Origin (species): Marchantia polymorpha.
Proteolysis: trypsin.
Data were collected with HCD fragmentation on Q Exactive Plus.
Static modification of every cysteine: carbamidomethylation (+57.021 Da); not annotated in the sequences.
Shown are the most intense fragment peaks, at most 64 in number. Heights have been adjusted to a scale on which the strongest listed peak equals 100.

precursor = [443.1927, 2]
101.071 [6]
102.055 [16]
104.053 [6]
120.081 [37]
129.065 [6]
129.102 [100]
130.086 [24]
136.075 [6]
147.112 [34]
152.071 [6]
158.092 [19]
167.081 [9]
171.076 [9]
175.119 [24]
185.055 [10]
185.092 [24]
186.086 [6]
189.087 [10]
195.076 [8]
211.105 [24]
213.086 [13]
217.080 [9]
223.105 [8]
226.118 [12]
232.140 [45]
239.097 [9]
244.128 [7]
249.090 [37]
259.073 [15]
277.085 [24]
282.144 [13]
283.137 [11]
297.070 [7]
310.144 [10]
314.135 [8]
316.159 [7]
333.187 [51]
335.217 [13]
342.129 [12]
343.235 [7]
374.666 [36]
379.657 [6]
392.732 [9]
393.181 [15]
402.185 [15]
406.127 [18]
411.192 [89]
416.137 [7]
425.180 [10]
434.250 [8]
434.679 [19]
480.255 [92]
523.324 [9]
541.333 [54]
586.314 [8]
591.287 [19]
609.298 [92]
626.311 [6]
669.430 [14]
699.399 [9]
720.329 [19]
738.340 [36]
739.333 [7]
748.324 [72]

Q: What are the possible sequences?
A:
- M[Oxidation]EEFTGR (near certain, 99%)

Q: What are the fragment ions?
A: 102.055 imm E; 104.053 imm M; 120.081 imm F; 158.092 y1-17; 175.119 y1; 213.086 b2-64; 232.140 y2; 249.090 a2; 259.073 b2-18; 277.085 b2; 316.159 y3-17; 333.187 y3; 342.129 b3-64; 406.127 b3; 411.192 p-64^2; 434.679 p-17^2; 480.255 y4; 591.287 y5-18; 609.298 y5; 720.329 y6-18; 738.340 y6

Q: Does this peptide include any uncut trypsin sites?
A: Count: 0.

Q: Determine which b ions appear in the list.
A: b2 and b3.

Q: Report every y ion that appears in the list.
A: y1, y2, y3, y4, y5 and y6.

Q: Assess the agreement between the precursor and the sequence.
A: Error in ppm: +1.2 (calculated m/z 443.1922).